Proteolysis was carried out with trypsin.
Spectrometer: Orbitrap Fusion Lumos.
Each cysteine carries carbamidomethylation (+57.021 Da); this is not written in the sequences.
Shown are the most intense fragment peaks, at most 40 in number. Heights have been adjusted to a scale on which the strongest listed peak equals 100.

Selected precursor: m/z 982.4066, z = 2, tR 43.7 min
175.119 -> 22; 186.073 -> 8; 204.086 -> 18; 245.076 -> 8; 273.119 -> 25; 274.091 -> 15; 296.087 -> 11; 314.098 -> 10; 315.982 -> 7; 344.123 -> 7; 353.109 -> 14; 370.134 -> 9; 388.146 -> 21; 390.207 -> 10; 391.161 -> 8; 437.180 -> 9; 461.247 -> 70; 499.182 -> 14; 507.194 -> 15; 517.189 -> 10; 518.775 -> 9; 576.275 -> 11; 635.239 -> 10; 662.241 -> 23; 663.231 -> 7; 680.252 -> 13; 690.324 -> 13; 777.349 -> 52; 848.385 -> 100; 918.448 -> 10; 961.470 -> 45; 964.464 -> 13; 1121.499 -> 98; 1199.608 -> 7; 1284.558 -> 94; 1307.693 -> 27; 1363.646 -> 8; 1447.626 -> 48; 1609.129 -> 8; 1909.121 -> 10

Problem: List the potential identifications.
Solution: EDSGQYYCIASNDAGSAR
Match confidence: high, 99%

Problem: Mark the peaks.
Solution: 175.119 y1, 245.076 b2, 273.119 internal-SGQ, 314.098 b3-H2O, 388.146 internal-DSGQ, 390.207 y4, 461.247 y5, 499.182 b5-H2O, 517.189 b5, 576.275 y6, 662.241 b6-H2O, 663.231 b6-NH3, 680.252 b6, 777.349 y8, 848.385 y9, 961.470 y10, 1121.499 y11, 1284.558 y12, 1447.626 y13

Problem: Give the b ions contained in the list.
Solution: b2, b5 and b6.

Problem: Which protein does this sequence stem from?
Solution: Junctional adhesion molecule C (JAM3, A0A6J2BVZ8), residues 212 to 229.

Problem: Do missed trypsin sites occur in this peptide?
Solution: There are none.

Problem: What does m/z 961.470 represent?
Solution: The m/z 961.470 peak is y10, meaning the last 10 residues (IASNDAGSAR), charge 1+.